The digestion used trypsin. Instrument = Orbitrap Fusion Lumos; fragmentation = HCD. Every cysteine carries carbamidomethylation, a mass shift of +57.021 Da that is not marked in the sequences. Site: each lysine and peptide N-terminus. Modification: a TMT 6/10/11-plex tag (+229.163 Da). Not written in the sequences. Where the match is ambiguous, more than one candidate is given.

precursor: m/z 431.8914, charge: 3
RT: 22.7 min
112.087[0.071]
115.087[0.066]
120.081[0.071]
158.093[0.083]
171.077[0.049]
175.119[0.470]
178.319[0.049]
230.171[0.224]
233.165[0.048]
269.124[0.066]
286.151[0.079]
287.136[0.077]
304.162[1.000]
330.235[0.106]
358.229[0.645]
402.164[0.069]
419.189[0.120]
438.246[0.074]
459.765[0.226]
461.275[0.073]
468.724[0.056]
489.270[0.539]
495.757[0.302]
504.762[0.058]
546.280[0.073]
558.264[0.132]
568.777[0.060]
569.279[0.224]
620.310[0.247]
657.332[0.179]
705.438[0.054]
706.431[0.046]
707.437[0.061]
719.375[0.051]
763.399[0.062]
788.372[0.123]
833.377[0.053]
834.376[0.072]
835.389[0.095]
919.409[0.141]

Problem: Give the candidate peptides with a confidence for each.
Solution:
- QMMVRDER | high

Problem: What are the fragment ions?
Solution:
immonium R-NH3: 112.087
y1-NH3: 158.093
y1: 175.119
cleaved tag: 230.171
y2-H2O: 286.151
y2-NH3: 287.136
y2: 304.162
a1: 330.235
b1: 358.229
y3-NH3: 402.164
y3: 419.189
b5 2+: 438.246
a2: 461.275
y7 2+: 468.724
b2: 489.270
b6 2+: 495.757
y4-NH3: 558.264
b3: 620.310
y5-NH3: 657.332
b4: 719.375
y6-NH3: 788.372
y7-NH3: 919.409

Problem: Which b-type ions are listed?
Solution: b1, b2, b3, b4, b5 and b6.